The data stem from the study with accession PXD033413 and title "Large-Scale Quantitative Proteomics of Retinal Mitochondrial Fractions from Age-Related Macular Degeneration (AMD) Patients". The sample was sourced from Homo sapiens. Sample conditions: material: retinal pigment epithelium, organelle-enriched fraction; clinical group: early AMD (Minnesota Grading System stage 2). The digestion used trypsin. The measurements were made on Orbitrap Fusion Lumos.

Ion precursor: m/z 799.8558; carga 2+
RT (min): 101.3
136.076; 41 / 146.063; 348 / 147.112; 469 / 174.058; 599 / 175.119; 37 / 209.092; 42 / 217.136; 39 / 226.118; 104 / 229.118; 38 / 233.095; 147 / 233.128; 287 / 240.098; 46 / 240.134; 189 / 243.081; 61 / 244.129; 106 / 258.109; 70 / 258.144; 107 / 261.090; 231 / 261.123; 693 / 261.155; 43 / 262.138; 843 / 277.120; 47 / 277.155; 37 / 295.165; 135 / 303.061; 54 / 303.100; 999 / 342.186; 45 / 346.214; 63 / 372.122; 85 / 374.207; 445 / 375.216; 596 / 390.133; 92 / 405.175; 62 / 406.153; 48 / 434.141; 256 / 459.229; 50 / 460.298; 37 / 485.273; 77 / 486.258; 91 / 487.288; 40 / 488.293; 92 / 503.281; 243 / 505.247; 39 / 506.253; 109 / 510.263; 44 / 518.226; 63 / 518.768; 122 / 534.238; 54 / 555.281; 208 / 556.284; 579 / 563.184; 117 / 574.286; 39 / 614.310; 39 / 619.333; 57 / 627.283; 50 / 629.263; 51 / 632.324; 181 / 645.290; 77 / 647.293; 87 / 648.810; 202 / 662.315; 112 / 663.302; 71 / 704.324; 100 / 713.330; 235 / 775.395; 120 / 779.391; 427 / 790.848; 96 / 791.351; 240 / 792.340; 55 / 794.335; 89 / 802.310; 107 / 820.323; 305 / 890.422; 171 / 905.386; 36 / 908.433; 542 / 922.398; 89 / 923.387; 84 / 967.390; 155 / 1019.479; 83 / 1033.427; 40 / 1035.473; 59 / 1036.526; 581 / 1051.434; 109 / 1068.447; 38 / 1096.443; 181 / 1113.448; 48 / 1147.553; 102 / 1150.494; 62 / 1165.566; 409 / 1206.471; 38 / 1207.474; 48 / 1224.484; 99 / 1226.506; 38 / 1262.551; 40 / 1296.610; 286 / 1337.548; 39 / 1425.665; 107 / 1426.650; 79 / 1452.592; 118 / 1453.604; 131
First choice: [Acetyl]-MEMEKEFEQIDK
Confidence in the match: secure
Not ruled out: none
Modified residues: acetylation on the N-terminus | Molecular formula: C68H107N15O25S2 | Precursor error: -2.1 ppm | Explained intensity: 64% | Bonds covered: 11 of 11 | Source protein: Tyrosine-protein phosphatase non-receptor type 1 (PTPN1, P18031) | Location: 1-12 | Taxon: Homo sapiens | Order not shown by the fragments: none
Fragment annotation:
| m/z | ion |
|---|---|
| 147.11 | y1 |
| 262.14 | y2 |
| 503.28 | y4 |
| 632.32 | y5 |
| 779.39 | y6 |
| 908.43 | y7 |
| 1036.53 | y8 |
| 518.77 | y8++ |
| 1165.57 | y9 |
| 1296.61 | y10 |
| 648.81 | y10++ |
| 1425.67 | y11 |
| 713.33 | y11++ |
| 174.06 | b1 |
| 303.10 | b2 |
| 434.14 | b3 |
| 563.18 | b4 |
| 820.32 | b6 |
| 967.39 | b7 |
| 1224.48 | b9 |
| 1452.59 | b11 |
| 244.13 | y2-H2O |
| 485.27 | y4-H2O |
| 486.26 | y4-NH3 |
| 614.31 | y5-H2O |
| 890.42 | y7-H2O |
| 1147.55 | y9-H2O |
| 574.29 | y9-H2O++ |
| 704.32 | y11-H2O++ |
| 802.31 | b6-H2O |
| 1206.47 | b9-H2O |
| 1207.47 | b9-NH3 |
| 146.06 | a1 |
| 790.85 | precursor-H2O++ |
| 791.35 | precursor-NH3++ |
| 229.12 | internal ID |
| 233.10 | internal EM-CO |
| 240.10 | internal EQ-H2O |
| 240.13 | internal EK-H2O |
| 243.08 | internal EM-H2O |
| 258.11 | internal EQ |
| 258.14 | internal EK |
| 261.09 | internal EM |
| 277.12 | internal EF |
| 372.12 | internal EME-H2O |
| 390.13 | internal EME |
| 405.18 | internal FEQ |
| 518.23 | internal EMEK |
| 1453.60 | b11 M+1 |